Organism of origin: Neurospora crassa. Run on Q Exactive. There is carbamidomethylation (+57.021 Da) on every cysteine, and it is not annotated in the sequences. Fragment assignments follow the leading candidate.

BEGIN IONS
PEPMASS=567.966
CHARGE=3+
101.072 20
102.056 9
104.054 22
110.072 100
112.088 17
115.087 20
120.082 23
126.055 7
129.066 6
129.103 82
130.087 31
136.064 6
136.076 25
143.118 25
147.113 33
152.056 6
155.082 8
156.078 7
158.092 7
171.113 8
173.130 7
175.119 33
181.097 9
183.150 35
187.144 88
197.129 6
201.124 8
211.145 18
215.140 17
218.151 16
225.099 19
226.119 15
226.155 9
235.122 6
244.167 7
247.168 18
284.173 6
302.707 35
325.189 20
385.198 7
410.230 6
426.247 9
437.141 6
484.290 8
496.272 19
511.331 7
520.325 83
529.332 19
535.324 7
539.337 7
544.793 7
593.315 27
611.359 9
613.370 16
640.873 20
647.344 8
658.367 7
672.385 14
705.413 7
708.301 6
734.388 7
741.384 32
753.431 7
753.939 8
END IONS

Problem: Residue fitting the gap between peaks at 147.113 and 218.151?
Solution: That is a gap of 71.038, so it matches alanine (A) (residue mass 71.037).

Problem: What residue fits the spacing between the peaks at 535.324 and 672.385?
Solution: Here the gap is 137.061, a match for histidine (H) with its residue mass of 137.059.

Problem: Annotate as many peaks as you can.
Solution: y1 (147.113), y2 (218.151), y6 (613.370), b5 (535.324), b6 (672.385), y1-H2O (129.103), y1-NH3 (130.087), y2-NH3 (201.124), y8-H3PO4²⁺ (410.230), y13-H3PO4²⁺ (705.413), y14-H3PO4²⁺ (753.939), b9-H3PO4²⁺ (496.272), b12-H3PO4²⁺ (658.367), internal PIN (325.189), imm H (110.072)

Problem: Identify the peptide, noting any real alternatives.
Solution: PPINLHIHS[+79.9663]PINAAK [almost certain]

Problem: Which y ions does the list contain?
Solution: y1, y2 and y6.

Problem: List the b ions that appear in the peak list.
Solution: b5 and b6.

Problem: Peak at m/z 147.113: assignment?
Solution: That peak, m/z 147.113, is y1: the last residue (K), charge 1+.

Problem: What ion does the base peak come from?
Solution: At m/z 110.072: imm H, corresponding to the immonium ion of histidine.